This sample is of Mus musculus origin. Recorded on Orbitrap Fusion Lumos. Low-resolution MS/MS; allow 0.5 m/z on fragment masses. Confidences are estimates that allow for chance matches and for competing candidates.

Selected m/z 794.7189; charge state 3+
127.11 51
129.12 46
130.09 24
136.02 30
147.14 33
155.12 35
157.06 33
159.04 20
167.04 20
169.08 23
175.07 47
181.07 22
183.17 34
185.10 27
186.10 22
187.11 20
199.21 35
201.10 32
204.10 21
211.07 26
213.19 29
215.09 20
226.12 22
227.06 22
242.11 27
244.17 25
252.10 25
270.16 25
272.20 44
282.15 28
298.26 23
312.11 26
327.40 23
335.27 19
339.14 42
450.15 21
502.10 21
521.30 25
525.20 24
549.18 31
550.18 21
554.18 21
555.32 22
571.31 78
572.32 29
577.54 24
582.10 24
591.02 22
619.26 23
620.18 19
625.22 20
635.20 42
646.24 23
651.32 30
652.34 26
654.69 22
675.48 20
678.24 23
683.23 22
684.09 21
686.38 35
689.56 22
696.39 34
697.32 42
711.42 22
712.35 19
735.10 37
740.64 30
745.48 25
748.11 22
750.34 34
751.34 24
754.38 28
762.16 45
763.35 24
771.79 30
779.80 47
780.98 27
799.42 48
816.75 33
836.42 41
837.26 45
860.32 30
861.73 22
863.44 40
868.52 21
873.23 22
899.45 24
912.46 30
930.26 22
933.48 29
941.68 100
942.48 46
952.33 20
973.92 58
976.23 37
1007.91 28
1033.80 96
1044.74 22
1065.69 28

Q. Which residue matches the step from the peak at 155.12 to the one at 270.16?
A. Taking the difference yields 115.04, in agreement with aspartate (D), residue mass 115.03.

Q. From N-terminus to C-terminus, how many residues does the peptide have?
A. Residues: 20.

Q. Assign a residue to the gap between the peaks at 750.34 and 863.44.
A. Gap: 113.10 | Match: leucine or isoleucine (L/I) | Residue mass: 113.08

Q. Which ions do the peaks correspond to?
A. 175.07 (y_1 +R) | 450.15 (y_3 +QM(+15.99)) | 750.34 (y_6 +DQG) | 863.44 (y_7 +I) | 748.11 (y_12²⁺) | 868.52 (y_14²⁺ +LQ) | 973.92 (y_16²⁺ +PL) | 155.12 (b_2 +GP) | 270.16 (b_3 +D) | 571.31 (b_10²⁺) | 816.75 (b_14²⁺) | 157.06 (y_1-H2O) | 1065.69 (y_18-H3PO4²⁺) | 252.10 (b_3-H2O) | 339.14 (b_4-H3PO4) | 711.42 (b_13-H3PO4²⁺) | 127.11 (a_2) | 242.11 (a_3) | 619.26 (a_6) | 635.20 (y_5 or b_11²⁺) | 762.16 (precursor-H3PO4³⁺)

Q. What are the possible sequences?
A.
#1 GPDS(+79.97)PLLQRPQHLIDQGQM(+15.99)R	0.99